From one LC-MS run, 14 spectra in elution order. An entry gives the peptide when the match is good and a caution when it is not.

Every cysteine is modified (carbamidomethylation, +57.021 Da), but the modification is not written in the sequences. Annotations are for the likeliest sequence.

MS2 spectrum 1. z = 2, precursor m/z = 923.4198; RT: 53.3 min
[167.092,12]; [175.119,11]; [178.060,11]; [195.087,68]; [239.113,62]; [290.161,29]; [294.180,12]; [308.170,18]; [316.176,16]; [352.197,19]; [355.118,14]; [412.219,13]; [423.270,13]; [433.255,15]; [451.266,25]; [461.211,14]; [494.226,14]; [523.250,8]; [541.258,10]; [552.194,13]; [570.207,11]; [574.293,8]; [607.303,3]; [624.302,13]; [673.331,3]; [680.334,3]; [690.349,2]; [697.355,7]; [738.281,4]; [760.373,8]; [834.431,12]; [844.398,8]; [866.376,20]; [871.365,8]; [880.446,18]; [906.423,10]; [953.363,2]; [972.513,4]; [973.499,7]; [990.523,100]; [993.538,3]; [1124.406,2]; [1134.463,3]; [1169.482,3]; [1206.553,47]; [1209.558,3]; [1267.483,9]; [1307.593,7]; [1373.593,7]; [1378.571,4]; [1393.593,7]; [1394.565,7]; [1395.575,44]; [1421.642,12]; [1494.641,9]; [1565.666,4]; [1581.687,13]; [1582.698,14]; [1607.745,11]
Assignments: 673.33 -> y6, 844.40 -> y8, 1169.48 -> y11, 1395.58 -> y13, 1494.64 -> y14, 239.11 -> b2, 352.20 -> b3, 451.27 -> b4, 433.26 -> b4-H2O, 423.27 -> a4, 552.19 -> internal PESTD[Cation:Na]
Peptide: HTIVPESTDGNGPDWAK plus a sodium ion in place of a proton (+21.982 Da), site not determined 40%; or another sequence or form 60%
Neutral mass: 1844.825 Da

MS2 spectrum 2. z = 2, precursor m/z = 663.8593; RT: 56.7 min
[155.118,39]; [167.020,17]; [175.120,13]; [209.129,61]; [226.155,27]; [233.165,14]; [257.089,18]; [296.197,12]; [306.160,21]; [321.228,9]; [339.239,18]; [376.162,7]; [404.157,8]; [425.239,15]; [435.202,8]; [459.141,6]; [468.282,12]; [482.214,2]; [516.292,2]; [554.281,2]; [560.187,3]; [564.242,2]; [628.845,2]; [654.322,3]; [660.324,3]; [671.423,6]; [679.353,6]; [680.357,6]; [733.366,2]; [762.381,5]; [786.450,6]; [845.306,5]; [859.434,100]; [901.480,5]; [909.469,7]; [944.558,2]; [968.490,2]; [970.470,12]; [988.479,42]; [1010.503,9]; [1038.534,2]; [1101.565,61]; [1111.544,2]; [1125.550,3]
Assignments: 175.12 -> y1, 306.16 -> y2, 435.20 -> y3, 564.24 -> y4, 762.38 -> y6, 859.43 -> y7, 988.48 -> y8, 1101.57 -> y9, 226.16 -> b2, 339.24 -> b3, 468.28 -> b4, 970.47 -> y8-H2O, 209.13 -> b2-NH3, 321.23 -> b3-H2O, 296.20 -> internal PVV, 425.24 -> internal EPVV, 554.28 -> internal PVVEE
Peptide: [Delta:H(2)C(2)]-AKIEPVVEEMR 80%; or another sequence or form 20%
Neutral mass: 1325.704 Da

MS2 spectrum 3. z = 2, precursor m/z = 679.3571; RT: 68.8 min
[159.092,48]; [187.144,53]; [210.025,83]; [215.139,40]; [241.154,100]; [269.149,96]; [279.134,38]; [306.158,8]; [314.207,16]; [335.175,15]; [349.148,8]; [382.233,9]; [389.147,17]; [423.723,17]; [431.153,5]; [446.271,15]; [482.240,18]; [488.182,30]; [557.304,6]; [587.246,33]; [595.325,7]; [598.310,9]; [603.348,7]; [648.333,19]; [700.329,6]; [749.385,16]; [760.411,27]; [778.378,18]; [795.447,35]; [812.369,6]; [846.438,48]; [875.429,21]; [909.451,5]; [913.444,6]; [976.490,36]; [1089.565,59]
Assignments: 446.27 -> y4, 760.41 -> y6, 875.43 -> y7, 976.49 -> y8, 1089.57 -> y9, 269.15 -> b2, 382.23 -> b3, 598.31 -> b5, 557.30 -> y5-NH3, 241.15 -> a2, 187.14 -> internal LT-CO, 215.14 -> internal LT, 159.09 -> imm W
Peptide: [Delta:H(2)C(2)]-IELTDWQGNKK 85%; or another sequence or form 15%
Modifications: an acetaldehyde adduct on the N-terminus
Monoisotopic mass: 1356.7038 Da
Error: -3.0 ppm
Protein match: Fibrinogen gamma chain (fgg, A0A1S3RF10)
Protein positions: 267-277
Neutral mass: 1356.700 Da

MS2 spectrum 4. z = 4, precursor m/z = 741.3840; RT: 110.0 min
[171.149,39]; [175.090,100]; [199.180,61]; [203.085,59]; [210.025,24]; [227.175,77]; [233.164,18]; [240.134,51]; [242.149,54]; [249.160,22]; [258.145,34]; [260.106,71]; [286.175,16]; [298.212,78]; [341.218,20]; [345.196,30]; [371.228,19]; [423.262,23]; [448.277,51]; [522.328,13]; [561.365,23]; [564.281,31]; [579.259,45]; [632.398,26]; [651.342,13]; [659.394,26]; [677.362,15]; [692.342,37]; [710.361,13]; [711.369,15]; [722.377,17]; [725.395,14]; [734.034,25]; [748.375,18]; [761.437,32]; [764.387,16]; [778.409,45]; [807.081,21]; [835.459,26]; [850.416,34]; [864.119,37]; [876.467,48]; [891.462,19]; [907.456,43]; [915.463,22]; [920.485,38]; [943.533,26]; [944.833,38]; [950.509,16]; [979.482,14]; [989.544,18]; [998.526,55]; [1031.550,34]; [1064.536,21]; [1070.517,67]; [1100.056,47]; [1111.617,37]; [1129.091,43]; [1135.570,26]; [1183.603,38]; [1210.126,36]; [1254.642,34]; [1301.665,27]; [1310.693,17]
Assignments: 448.28 -> y4, 561.37 -> y5, 632.40 -> y6, 761.44 -> y7, 876.47 -> y8, 989.54 -> y9, 1310.69 -> y12, 1031.55 -> y18++, 1210.13 -> y21++, 807.08 -> y21+++, 920.49 -> y25+++, 203.09 -> b2, 260.11 -> b3, 1135.57 -> y10-NH3, 1301.67 -> b12-NH3, 175.09 -> a2, 240.13 -> internal VGT-H2O, 242.15 -> internal AGL, 258.15 -> internal VGT, 286.18 -> internal AIT, 341.22 -> internal GLGL
Peptide: MAGLGLYGHYVRPHVGTYLDEAITSIK isolated at M+1 30%; or another sequence or form 70%
Neutral mass: 2961.507 Da (M+1 peak)

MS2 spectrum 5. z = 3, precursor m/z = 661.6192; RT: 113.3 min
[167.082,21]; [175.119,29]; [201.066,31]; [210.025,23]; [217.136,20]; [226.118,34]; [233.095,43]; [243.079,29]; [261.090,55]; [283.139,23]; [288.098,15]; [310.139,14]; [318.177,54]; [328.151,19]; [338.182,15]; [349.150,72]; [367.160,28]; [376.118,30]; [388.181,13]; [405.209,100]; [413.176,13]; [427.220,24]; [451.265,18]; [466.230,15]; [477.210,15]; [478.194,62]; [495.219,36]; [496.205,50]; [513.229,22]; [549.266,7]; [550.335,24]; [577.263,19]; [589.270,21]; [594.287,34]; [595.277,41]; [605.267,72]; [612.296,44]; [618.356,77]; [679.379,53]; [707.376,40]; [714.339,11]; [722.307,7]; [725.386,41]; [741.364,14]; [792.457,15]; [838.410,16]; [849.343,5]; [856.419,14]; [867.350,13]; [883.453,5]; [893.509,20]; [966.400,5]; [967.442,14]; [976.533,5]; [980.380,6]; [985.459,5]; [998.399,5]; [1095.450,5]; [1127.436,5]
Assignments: 318.18 -> y3, 405.21 -> y4, 867.35 -> y7, 998.40 -> y8, 1127.44 -> y9, 283.14 -> b3, 513.23 -> b5, 612.30 -> b6, 725.39 -> b7, 856.42 -> b8, 985.46 -> b9, 388.18 -> y4-NH3, 605.27 -> y5-H2O, 849.34 -> y7-H2O, 980.38 -> y8-H2O, 367.16 -> b4-NH3, 495.22 -> b5-H2O, 496.21 -> b5-NH3, 594.29 -> b6-H2O, 595.28 -> b6-NH3, 707.38 -> b7-H2O, 838.41 -> b8-H2O, 967.44 -> b9-H2O, 233.10 -> internal ME-CO, 243.08 -> internal ME-H2O, 261.09 -> internal ME, 310.14 -> internal PTE-H2O, 328.15 -> internal PTE, 376.12 -> internal MED, 427.22 -> internal PTEV
Peptide: QGPTEVLMEMEDW[Dioxidation]SGNK 85%; or another sequence or form 15%
Modifications: dioxidation on W13
Monoisotopic mass: 1981.8397 Da
Error: -2.0 ppm
Neutral mass: 1981.836 Da

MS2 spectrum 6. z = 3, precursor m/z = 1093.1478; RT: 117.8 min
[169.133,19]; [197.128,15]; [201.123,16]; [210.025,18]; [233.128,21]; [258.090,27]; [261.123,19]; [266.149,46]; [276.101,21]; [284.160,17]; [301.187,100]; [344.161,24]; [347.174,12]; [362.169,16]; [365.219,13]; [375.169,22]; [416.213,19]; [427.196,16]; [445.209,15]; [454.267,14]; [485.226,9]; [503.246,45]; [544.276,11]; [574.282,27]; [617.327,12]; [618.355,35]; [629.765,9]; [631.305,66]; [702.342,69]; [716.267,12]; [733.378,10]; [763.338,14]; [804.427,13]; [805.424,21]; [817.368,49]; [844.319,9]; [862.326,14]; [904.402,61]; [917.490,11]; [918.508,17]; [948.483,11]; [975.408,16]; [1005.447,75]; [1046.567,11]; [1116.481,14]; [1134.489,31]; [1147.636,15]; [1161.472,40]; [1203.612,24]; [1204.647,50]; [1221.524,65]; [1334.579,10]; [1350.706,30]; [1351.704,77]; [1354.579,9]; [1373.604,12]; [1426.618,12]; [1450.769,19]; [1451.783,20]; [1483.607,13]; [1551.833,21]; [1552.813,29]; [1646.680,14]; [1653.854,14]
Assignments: 301.19 -> y3, 416.21 -> y4, 503.25 -> y5, 574.28 -> y6, 631.31 -> y7, 702.34 -> y8, 817.37 -> y9, 904.40 -> y10, 1005.45 -> y11, 1134.49 -> y12, 1221.52 -> y13, 276.10 -> b3, 375.17 -> b4, 862.33 -> b8, 975.41 -> b9, 1161.47 -> b11, 284.16 -> y3-NH3, 1116.48 -> y12-H2O, 258.09 -> b3-H2O, 844.32 -> b8-H2O, 1426.62 -> b14-H2O, 347.17 -> a4, 169.13 -> internal PV-CO, 197.13 -> internal PV, 454.27 -> internal PVSVA, 617.33 -> internal PVSVAY
Peptide: GSMVQDDEIDAPVSVAYM[Oxidation]MSETSDAGASDGPK isolated at M+1 50%; or GSMVQDDEIDAPVSVAYMM[Oxidation]SETSDAGASDGPK isolated at M+1 35%; or GSMVQDDEIDAP[Oxidation]VSVAYMMSETSDAGASDGPK isolated at M+1 5%
The doubt is over which residue is modified.
Protein match: Alpha-2-macroglobulin (LOC106580937, A0ABM3DLD8)
Protein positions: 725-756
Neutral mass: 3276.422 Da (M+1 peak)

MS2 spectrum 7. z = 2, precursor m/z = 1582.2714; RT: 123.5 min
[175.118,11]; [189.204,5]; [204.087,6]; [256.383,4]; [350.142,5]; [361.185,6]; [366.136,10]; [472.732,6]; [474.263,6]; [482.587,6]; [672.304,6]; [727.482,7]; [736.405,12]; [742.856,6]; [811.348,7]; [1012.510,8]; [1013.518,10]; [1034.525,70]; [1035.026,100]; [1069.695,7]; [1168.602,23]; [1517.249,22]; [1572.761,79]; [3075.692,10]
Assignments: 175.12 -> y1, 361.19 -> y3, 474.26 -> y4, 736.41 -> y6, 1012.51 -> y8, 1168.60 -> y9, 1034.53 -> y18++, 1572.76 -> parent-NH3++, 1013.52 -> y8 iso1, 1035.03 -> y18++ iso1
Peptide: EGQSYLLMGDTANLIQSGDRFEYVLGER isolated at M+2 85%; or another sequence or form 15%
Modifications: none
Monoisotopic mass: 3160.5135 Da
Protein match: Complement C3 isoform X1 (LOC106564830, A0A1S3L7F1)
Protein positions: 1586-1613
Neutral mass: 3162.528 Da (M+2 peak)

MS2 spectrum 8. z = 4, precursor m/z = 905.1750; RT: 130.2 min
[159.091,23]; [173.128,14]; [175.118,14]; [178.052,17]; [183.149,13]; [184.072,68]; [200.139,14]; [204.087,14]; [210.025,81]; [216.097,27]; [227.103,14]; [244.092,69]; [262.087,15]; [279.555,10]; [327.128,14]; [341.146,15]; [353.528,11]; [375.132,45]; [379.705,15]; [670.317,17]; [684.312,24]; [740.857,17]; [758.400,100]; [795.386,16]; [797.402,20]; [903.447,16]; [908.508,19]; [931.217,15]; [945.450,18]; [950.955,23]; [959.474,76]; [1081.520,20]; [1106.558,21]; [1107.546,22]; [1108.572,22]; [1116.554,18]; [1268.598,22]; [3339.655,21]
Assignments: 758.40 -> y7, 379.71 -> y7++, 959.47 -> y10, 244.09 -> b2, 375.13 -> b3, 684.31 -> b11++, 740.86 -> b12++, 797.40 -> b13++, 200.14 -> y2-H2O, 216.10 -> a2, 227.10 -> internal PE, 262.09 -> internal NM[Oxidation], 341.15 -> internal PEN
Peptide: NEMLFMEVHHVLIFFTDGAYNM[Oxidation]GGSPENTVAK isolated at M+3 80%; or NEMLFMEVHHVLIFFTDGAYN[Deamidated]M[Oxidation]GGSPENTVAK isolated at M+2 10%
Deamidation and a 13C precursor both add about 1 Da.
Protein match: C3/C5 convertase (LOC106563698, A0A1S3L2E5)
Protein positions: 367-398
Neutral mass: 3616.671 Da (M+3 peak)

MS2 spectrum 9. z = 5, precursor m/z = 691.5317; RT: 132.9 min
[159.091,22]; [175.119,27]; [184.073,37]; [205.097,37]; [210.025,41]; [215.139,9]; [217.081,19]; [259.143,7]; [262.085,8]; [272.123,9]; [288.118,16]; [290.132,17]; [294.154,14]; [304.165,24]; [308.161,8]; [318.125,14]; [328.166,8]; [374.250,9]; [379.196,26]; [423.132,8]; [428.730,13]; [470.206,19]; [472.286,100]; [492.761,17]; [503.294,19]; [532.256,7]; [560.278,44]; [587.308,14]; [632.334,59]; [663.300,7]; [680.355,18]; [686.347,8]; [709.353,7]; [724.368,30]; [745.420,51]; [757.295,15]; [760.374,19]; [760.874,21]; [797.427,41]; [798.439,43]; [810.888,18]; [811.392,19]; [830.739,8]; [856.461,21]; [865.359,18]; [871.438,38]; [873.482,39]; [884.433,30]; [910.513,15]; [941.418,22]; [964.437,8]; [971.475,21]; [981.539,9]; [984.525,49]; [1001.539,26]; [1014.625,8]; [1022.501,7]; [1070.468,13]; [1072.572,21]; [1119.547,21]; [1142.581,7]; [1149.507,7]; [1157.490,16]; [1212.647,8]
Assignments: 175.12 -> y1, 374.25 -> y3, 503.29 -> y4, 632.33 -> y5, 745.42 -> y6, 873.48 -> y7, 1001.54 -> y8, 1072.57 -> y9, 830.74 -> y22+++, 215.14 -> b2, 532.26 -> b4, 663.30 -> b5, 865.36 -> b7, 964.44 -> b8, 308.16 -> y5-NH3++, 856.46 -> y7-NH3, 428.73 -> y7-NH3++, 984.53 -> y8-NH3, 492.76 -> y8-NH3++, 1119.55 -> y20-H2O++, 328.17 -> b3-H2O, 288.12 -> internal SEA, 159.09 -> imm W
Peptide: LTMWMSDVFSEAISTHAMS[Formyl]DIAQQIEEAKR 10%; or LTMWMSDVFSEAIS[Formyl]THAMSDIAQQIEEAKR 10%; or LTMWMSDVFS[Formyl]EAISTHAMSDIAQQIEEAKR 10%; or another sequence or form 70%
The doubt is over which residue is modified.
Neutral mass: 3452.622 Da

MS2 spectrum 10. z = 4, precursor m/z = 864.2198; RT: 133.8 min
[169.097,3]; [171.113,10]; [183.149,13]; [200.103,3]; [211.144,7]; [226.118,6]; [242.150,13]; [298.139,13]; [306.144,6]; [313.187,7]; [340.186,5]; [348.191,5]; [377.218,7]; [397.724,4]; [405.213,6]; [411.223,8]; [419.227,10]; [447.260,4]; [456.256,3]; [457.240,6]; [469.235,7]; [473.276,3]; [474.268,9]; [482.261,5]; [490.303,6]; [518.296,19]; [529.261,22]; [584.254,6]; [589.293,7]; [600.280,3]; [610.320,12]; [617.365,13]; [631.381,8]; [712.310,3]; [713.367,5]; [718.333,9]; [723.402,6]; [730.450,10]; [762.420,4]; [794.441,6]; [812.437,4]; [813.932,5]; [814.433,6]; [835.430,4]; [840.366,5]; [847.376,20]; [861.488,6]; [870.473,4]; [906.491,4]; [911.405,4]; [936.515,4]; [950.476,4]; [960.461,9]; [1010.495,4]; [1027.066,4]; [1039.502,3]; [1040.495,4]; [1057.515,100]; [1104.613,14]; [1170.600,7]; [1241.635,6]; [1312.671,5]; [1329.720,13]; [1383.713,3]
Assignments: 474.27 -> y4, 589.29 -> y5, 718.33 -> y6, 847.38 -> y7, 960.46 -> y8, 1057.52 -> y9, 529.26 -> y9++, 1170.60 -> y10, 1241.64 -> y11, 1312.67 -> y12, 1383.71 -> y13, 171.11 -> b2, 242.15 -> b3, 405.21 -> b4, 518.30 -> b5, 617.37 -> b6, 730.45 -> b7, 861.49 -> b8, 1104.61 -> b10, 1329.72 -> b12, 456.26 -> y4-H2O, 457.24 -> y4-NH3, 1039.50 -> y9-H2O, 1040.50 -> y9-NH3, 377.22 -> a4, 490.30 -> a5, 183.15 -> internal LP-CO, 200.10 -> internal AQ, 211.14 -> internal LP, 226.12 -> internal PQ, 306.14 -> internal AAY, 313.19 -> internal LAQ, 340.19 -> internal PIE, 348.19 -> internal AYL, 419.23 -> internal AAYL, 447.26 -> internal AYLV, 584.25 -> internal PIEED, 712.31 -> internal PIEEDQ
Peptide: VAAYLVLMKDPQP[Oxidation]AELAQLAAALPIEEDQQAK isolated at M+3 85%; or another sequence or form 15%
Modifications: oxidation on P13
Monoisotopic mass: 3449.8116 Da
Neutral mass: 3452.850 Da (M+3 peak)

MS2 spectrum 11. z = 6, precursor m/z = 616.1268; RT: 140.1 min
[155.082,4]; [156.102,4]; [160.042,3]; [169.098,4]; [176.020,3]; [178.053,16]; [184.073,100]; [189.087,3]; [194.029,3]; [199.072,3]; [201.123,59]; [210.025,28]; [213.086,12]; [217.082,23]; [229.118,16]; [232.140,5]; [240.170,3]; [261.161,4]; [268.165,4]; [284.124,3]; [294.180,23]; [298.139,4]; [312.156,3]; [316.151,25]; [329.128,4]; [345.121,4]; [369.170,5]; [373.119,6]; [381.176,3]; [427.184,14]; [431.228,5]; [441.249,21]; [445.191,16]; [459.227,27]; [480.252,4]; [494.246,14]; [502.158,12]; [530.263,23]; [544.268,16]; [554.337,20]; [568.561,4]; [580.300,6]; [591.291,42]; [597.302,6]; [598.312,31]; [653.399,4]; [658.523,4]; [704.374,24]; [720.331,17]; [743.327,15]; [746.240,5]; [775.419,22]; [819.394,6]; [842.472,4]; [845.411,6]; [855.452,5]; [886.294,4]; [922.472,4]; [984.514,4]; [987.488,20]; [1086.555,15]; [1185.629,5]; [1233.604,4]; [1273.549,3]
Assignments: 294.18 -> y2, 441.25 -> y3, 554.34 -> y4, 653.40 -> y5, 855.45 -> y7, 984.51 -> y8, 743.33 -> y12++, 229.12 -> b2, 316.15 -> b3, 445.19 -> b4, 544.27 -> b5, 845.41 -> b8, 298.14 -> b3-H2O, 427.18 -> b4-H2O, 201.12 -> a2, 268.17 -> internal PGI, 284.12 -> internal APD, 329.13 -> internal CPA, 373.12 -> internal PDC, 381.18 -> internal PAPD, 502.16 -> internal PDCE
Peptide: DISEVFPGIPDHLDAAVVCPAPDCEEDSVIFFK isolated at M+3 90%
Modifications: only the fixed ones
Monoisotopic mass: 3687.7113 Da
Protein match: Hemopexin (hpxa, A0A1S3PQV6)
Protein positions: 144-176
Neutral mass: 3690.717 Da (M+3 peak)

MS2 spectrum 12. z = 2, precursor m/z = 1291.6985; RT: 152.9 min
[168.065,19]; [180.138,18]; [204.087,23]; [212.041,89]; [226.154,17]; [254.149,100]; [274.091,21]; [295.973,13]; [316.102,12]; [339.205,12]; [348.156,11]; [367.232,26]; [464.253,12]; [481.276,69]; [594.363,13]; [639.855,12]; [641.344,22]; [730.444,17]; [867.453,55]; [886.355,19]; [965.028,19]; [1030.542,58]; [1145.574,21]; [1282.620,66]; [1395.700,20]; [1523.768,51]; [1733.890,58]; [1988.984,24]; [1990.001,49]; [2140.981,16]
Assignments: 1030.54 -> y8, 1145.57 -> y9, 1282.62 -> y10, 1395.70 -> y11, 1523.77 -> y12, 1733.89 -> y14, 867.45 -> y14++, 254.15 -> b2, 367.23 -> b3, 481.28 -> b4, 594.36 -> b5, 464.25 -> b4-NH3, 226.15 -> a2
Peptide: [Delta:H(2)C(2)]-INLNLGPTPIQIHDLTYMFLSR 40%; or another sequence or form 60%
Neutral mass: 2581.382 Da

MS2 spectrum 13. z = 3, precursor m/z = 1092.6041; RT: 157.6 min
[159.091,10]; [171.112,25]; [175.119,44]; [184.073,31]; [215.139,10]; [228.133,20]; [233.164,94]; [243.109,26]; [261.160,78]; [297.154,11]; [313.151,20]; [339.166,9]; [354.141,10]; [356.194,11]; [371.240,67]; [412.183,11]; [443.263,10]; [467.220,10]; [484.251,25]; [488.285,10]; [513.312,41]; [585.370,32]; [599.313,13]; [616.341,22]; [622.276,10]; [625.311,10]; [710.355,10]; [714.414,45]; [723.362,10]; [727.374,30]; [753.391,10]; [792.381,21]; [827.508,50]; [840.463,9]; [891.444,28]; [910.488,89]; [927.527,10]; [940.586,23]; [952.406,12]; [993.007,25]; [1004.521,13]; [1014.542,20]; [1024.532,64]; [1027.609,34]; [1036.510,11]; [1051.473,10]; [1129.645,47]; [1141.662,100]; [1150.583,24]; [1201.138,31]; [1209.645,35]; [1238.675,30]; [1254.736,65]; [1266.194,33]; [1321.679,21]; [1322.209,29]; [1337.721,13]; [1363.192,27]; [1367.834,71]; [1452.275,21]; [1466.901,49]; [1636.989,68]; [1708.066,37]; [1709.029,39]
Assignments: 175.12 -> y1, 371.24 -> y3, 585.37 -> y5, 714.41 -> y6, 827.51 -> y7, 940.59 -> y8, 1027.61 -> y9, 1141.66 -> y10, 1254.74 -> y11, 1367.83 -> y12, 1466.90 -> y13, 1636.99 -> y15, 1708.07 -> y16, 1129.65 -> y21++, 1209.65 -> y22++, 1266.19 -> y23++, 261.16 -> b2, 488.29 -> b4, 616.34 -> b5, 1201.14 -> y22-NH3++, 599.31 -> b5-NH3, 727.37 -> b6-NH3, 840.46 -> b7-NH3, 233.16 -> a2, 171.11 -> internal GL, 215.14 -> internal TI, 228.13 -> internal LN, 243.11 -> internal NQ, 356.19 -> internal LNQ, 484.25 -> internal LNQQ, 622.28 -> internal PAMNHA
Peptide: FLLNQQICPAMNHAGLVLINSLLETIPVR isolated at M+1 98%
Modifications: only the fixed ones
Monoisotopic mass: 3273.7730 Da
Protein match: Phospholipid transfer protein-like (LOC106583677, A0A1S3P7R9)
Protein positions: 180-208
Neutral mass: 3274.790 Da (M+1 peak)

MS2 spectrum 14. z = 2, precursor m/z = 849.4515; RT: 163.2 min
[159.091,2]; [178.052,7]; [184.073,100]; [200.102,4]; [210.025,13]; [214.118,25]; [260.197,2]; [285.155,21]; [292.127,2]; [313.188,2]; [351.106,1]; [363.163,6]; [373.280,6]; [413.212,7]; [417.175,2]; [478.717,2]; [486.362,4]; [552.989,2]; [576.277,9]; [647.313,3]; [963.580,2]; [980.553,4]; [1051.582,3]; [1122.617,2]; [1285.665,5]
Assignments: 260.20 -> y2, 373.28 -> y3, 486.36 -> y4, 980.55 -> y8, 1051.58 -> y9, 1122.62 -> y10, 214.12 -> b2, 285.16 -> b3, 413.21 -> b4, 576.28 -> b5, 647.31 -> b6, 313.19 -> internal IAQ, 363.16 -> internal AQY
Peptide: [Carbamyl]-GIAQYAAMYAEILLK 90%
Modifications: carbamylation on the N-terminus
Monoisotopic mass: 1696.8858 Da
Error: +1.5 ppm
Protein match: Apolipoprotein B-100 (LOC106571178, A0A1S3M854)
Protein positions: 791-805
Neutral mass: 1696.888 Da

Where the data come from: The sample comes from Salmo salar. Sample conditions: material: blood plasma. Protease for the digest: trypsin. MS used: Q Exactive.